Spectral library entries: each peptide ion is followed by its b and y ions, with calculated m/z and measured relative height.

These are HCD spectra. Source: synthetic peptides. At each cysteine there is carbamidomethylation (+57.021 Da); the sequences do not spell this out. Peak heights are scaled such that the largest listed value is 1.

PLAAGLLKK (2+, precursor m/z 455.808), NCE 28
(147.113,0.339) <y1+>;(211.144,0.625) <b2+>;(275.208,0.114) <y2+>;(282.181,0.248) <b3+>;(353.218,0.078) <b4+>
(388.292,0.065) <y3+>;(523.324,0.107) <b6+>;(558.397,0.119) <y5+>;(629.434,0.208) <y6+>;(700.472,1.000) <y7+>
(813.556,0.340) <y8+>

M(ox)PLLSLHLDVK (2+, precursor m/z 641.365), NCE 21
(147.113,0.383) <y1+>;(245.095,0.282) <b2+>;(246.181,1.000) <y2+>;(358.180,0.448) <b3+>;(361.208,0.065) <y3+>
(471.264,0.430) <b4+>;(518.778,0.105) <b9++>;(558.296,0.065) <b5+>;(568.313,0.073) <b10++>;(611.351,0.144) <y5+>
(724.435,0.135) <y6+>;(808.439,0.084) <b7+>;(811.467,0.715) <y7+>;(924.551,0.442) <y8+>;(1036.550,0.700) <b9+>

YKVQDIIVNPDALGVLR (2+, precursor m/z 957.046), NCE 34
(175.119,0.194) <y1+>;(288.203,0.067) <y2+>;(292.166,0.443) <b2+>;(387.271,0.024) <y3+>;(391.234,0.376) <b3+>
(444.293,0.071) <y4+>;(519.293,0.079) <b4+>;(557.377,0.060) <y5+>;(628.414,0.689) <y6+>;(634.320,0.209) <b5+>
(743.441,0.063) <y7+>;(747.404,0.147) <b6+>;(840.494,0.675) <y8+>;(860.488,0.101) <b7+>;(875.515,0.032) <y16++>
(954.537,0.675) <y9+>;(959.556,0.060) <b8+>;(1053.605,0.939) <y10+>;(1073.599,0.062) <b9+>;(1166.689,1.000) <y11+>
(1279.773,0.459) <y12+>;(1394.800,0.467) <y13+>;(1522.859,0.493) <y14+>;(1621.927,0.366) <y15+>

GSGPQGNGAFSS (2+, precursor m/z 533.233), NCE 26
(106.050,0.422) <y1+>;(145.061,0.096) <b2+>;(193.082,1.000) <y2+>;(340.150,0.200) <y3+>;(427.194,0.432) <b5+>
(639.273,0.160) <y7+>;(726.317,0.457) <b9+>;(873.385,0.713) <b10+>;(960.417,0.148) <b11+>

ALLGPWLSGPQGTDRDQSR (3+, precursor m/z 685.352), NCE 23
(175.119,0.032) <y1+>;(185.128,0.215) <b2+>;(298.213,0.102) <b3+>;(331.172,0.010) <y5++>;(355.234,0.101) <b4+>
(390.210,0.013) <y3+>;(452.287,0.007) <b5+>;(467.720,0.009) <y8++>;(580.276,0.066) <y10++>;(608.787,0.185) <y11++>
(638.366,0.024) <b6+>;(652.303,0.500) <y12++>;(661.338,0.019) <y5+>;(708.845,0.186) <y13++>;(751.450,0.036) <b7+>
(801.885,0.117) <y14++>;(838.482,0.016) <b8+>;(850.411,0.736) <y15++>;(878.922,1.000) <y16++>;(895.504,0.008) <b9+>
(935.464,0.436) <y17++>;(940.469,0.012) <b18++>

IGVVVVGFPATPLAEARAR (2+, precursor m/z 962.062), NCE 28
(175.119,0.534) <y1+>;(246.156,0.095) <y2+>;(270.181,0.337) <b3+>;(369.250,0.357) <b4+>;(468.318,0.498) <b5+>
(473.294,0.393) <y4+>;(567.386,0.170) <b6+>;(576.828,0.350) <y11++>;(650.362,0.117) <y12++>;(678.873,0.102) <y13++>
(728.407,0.317) <y14++>;(771.476,0.173) <b8+>;(777.941,0.281) <y15++>;(827.475,0.160) <y16++>;(883.511,0.278) <y8+>
(1152.648,1.000) <y11+>;(1356.738,0.501) <y13+>;(1455.807,0.151) <y14+>

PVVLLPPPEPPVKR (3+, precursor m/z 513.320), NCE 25
(175.119,0.010) <y1+>;(197.128,0.128) <b2+>;(250.171,0.003) <y4++>;(296.197,0.117) <b3+>;(298.698,0.169) <y5++>
(363.219,0.001) <y6++>;(402.282,0.002) <y3+>;(409.281,0.159) <b4+>;(411.745,0.032) <y7++>;(460.272,0.143) <y8++>
(499.335,0.029) <y4+>;(508.798,1.000) <y9++>;(522.365,0.254) <b5+>;(565.340,0.094) <y10++>;(596.388,0.162) <y5+>
(619.418,0.054) <b6+>;(621.882,0.039) <y11++>;(671.416,0.113) <y12++>;(716.471,0.007) <b7+>;(720.951,0.012) <y13++>
(725.430,0.022) <y6+>;(822.483,0.153) <y7+>;(919.536,0.070) <y8+>;(942.566,0.013) <b9+>;(1016.589,0.034) <y9+>
(1129.673,0.001) <y10+>